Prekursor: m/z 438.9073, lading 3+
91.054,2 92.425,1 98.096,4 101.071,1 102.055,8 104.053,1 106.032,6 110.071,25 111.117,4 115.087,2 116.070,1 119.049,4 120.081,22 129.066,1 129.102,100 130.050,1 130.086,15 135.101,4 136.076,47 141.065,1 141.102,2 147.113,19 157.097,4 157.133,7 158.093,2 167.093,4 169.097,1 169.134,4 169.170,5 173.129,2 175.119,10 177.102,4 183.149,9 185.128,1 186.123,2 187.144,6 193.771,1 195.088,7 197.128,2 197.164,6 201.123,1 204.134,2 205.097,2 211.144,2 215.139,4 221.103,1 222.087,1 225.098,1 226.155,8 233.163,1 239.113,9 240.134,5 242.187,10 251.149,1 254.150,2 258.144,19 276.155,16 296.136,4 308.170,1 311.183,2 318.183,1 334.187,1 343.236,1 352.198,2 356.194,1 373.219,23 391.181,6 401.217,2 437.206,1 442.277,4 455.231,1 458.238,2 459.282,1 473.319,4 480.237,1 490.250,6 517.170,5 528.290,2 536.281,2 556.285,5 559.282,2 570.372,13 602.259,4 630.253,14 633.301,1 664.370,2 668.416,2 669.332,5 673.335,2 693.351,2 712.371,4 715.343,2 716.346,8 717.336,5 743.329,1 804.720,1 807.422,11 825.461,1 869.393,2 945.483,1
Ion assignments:
102.055 → imm(E)
110.071 → imm(H)
120.081 → imm(F)
129.102 → a1
130.086 → y1-NH3
147.113 → y1
157.097 → b1
167.093 → int(HG-CO)
177.102 → int(GF-CO)
187.144 → int(IT-CO)
195.088 → int(HG)
197.128 → int(IT-H2O)
205.097 → int(GF)
215.139 → int(IT)
221.103 → int(TH-H2O)
239.113 → int(TH)
242.187 → a2
258.144 → y2-H2O
276.155 → y2
296.136 → int(THG)
318.183 → int(GFI)
334.187 → int(ITH-H2O)
343.236 → a3
352.198 → int(ITH)
391.181 → y3
490.250 → y4
712.371 → b6
807.422 → y7
825.461 → b7
Proposed sequence: [Carbamidomethyl]-VITHGFIVDEK - moderate; alternatively VITH[Carbamidomethyl]GFIVDEK - very weak
Localization is not certain.
From protein: Isoleucine--tRNA ligase (ileS, P56456)
Organism: Helicobacter pylori
Measured neutral mass: 1313.700 Da

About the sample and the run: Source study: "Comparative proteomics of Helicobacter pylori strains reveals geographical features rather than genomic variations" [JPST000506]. Recorded for this sample: organism: Helicobacter pylori. Protease: trypsin.